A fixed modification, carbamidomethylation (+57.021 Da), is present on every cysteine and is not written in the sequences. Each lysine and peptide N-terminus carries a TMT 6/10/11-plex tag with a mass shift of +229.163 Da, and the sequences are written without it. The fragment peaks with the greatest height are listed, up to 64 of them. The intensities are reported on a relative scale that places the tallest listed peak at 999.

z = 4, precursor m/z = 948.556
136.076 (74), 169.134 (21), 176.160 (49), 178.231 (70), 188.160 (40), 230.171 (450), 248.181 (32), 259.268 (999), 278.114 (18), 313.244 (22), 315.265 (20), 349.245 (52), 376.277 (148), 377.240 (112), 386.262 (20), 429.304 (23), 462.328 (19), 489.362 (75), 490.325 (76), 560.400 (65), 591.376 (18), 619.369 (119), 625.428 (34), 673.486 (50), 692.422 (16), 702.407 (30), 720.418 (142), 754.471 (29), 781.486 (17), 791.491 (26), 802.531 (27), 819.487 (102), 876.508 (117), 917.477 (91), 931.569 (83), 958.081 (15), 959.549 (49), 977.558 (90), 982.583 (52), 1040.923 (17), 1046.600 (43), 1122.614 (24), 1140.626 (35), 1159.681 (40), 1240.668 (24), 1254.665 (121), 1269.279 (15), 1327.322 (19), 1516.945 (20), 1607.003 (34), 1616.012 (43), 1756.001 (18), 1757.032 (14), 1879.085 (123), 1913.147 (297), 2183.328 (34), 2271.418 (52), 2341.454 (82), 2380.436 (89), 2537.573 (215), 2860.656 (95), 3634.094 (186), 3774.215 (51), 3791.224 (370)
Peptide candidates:
1) FIETVGTYNPVAKPAEVKIDEELALK | 0.99
Calculated mass: 3790.1944 Da
Intensity explained: 64%
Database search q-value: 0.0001
Protein's organism: Bacillus subtilis
Ions assigned: 376.277 is y(1); 489.362 is y(2); 560.400 is y(3); 673.486 is y(4); 802.531 is y(5); 931.569 is y(6); 1046.600 is y(7); 1159.681 is y(8); 1516.945 is y(9); 1616.012 is y(10); 1913.147 is y(13); 2341.454 is y(15); 2537.573 is y(17); 1269.279 is y(17)^2+; 377.240 is b(1); 490.325 is b(2); 619.369 is b(3); 720.418 is b(4); 819.487 is b(5); 876.508 is b(6); 977.558 is b(7); 1140.626 is b(8); 1254.665 is b(9); 1879.085 is b(13); 2860.656 is b(20); 702.407 is b(4)-H2O; 959.549 is b(7)-H2O; 1122.614 is b(8)-H2O; 349.245 is a(1); 462.328 is a(2); 591.376 is a(3); 692.422 is a(4); 791.491 is a(5); 3791.224 is prec; 278.114 is internal-YN; 429.304 is internal-AK; 625.428 is internal-PVAK; 754.471 is internal-PAEVK; 136.076 is imm(Y); 230.171 is tag ion

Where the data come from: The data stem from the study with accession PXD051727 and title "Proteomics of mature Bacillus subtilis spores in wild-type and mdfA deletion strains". Sample: Bacillus subtilis PY79. Sample conditions: strain: PY79; material: mature spores; extract: high pH reversed-phase peptide fraction; fraction: 5. Enzyme used for proteolysis: trypsin. Instrument: Orbitrap Fusion.